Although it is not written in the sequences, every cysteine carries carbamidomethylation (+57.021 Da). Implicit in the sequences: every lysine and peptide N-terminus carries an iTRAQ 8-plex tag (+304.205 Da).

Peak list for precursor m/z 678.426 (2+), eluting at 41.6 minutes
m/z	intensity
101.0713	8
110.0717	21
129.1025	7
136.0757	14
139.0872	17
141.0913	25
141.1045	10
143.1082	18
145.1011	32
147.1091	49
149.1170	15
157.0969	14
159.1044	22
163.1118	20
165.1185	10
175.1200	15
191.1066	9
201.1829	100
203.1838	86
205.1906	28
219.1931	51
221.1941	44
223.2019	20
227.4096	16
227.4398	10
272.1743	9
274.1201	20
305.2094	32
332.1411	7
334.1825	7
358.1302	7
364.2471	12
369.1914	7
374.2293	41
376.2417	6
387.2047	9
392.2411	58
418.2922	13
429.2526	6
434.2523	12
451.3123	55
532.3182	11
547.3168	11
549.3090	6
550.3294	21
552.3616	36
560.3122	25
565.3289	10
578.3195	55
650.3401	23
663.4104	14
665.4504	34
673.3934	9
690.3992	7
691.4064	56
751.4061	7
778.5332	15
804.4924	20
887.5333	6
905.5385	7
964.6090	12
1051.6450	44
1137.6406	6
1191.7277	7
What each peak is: y1 451.3123, y2 552.3616, y3 665.4504, y4 778.5332, y6 964.6090, b1 392.2411, b3 578.3195, b4 691.4064, b5 804.4924, b6 905.5385, b3-H2O 560.3122, b4-H2O 673.3934, b6-H2O 887.5333, a1 364.2471
Possible identities:
* SGELLTK | 90%
PTMs: only the fixed ones
Chemical formula: C46[13C]14H106N14[15N]2O18
Explained intensity: 28%
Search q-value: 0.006
Residues the ladder does not order: G2-E3

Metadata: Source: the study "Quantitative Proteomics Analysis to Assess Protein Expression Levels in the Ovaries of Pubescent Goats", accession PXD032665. Organism: Capra hircus. Experimental condition: strain: Anhui white goat; material: ovary; itraq mix: prepubertal and pubertal ovaries. Peptides were produced with trypsin as the protease. Instrument: Q Exactive HF.